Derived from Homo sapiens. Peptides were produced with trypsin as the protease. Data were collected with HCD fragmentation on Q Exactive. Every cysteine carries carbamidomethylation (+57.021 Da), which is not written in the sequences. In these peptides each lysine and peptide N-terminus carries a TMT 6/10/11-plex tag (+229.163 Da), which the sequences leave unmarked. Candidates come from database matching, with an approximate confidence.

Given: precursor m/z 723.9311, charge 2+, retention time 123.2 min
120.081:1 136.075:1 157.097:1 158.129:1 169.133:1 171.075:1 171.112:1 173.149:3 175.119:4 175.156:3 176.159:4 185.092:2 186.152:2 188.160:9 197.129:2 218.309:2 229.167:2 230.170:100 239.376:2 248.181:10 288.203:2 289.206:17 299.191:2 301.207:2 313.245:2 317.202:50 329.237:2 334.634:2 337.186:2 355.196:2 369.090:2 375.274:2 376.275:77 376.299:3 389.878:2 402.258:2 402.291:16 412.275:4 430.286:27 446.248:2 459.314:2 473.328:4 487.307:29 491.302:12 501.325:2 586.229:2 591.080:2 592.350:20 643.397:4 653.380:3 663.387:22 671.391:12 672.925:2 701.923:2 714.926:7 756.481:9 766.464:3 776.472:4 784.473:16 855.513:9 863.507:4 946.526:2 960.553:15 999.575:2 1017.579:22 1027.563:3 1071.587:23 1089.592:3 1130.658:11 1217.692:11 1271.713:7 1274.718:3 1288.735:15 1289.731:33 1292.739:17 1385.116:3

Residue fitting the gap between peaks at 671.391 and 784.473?
Here the gap is 113.082, a match for leucine or isoleucine (L/I) with its residue mass of 113.084.

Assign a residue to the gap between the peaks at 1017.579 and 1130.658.
Taking the difference yields 113.079, in agreement with leucine or isoleucine (L/I), residue mass 113.084.

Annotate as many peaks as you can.
int(PS-CO) at 157.10, int(LG) at 171.11, int(PS) at 185.09, cleaved tag at 230.17, a1 at 289.21, b1 at 317.20, int(LGPS) at 355.20, y1 at 376.28, a2 at 402.29, b2-H2O at 412.28, b2 at 430.29, a3 at 459.31, b3 at 487.31, y2 at 491.30, y3 at 592.35, a5 at 643.40, b5-H2O at 653.38, y4 at 663.39, b5 at 671.39, precursor-H2O^2 at 714.93, a6 at 756.48, b6-H2O at 766.46, y5 at 776.47, b6 at 784.47, b7 at 855.51, y6 at 863.51, y7 at 960.55, y8-H2O at 999.58, y8 at 1017.58, b9 at 1071.59, y9 at 1130.66

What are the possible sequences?
SLGPSLATDK, probability 0.99

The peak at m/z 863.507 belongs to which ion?
The m/z 863.507 peak is y6, meaning the last 6 residues (SLATDK), charge 1+.

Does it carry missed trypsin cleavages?
The peptide contains none.

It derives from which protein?
Thioredoxin-related transmembrane protein 1 (TMX1, Q9H3N1), residues 270 to 279.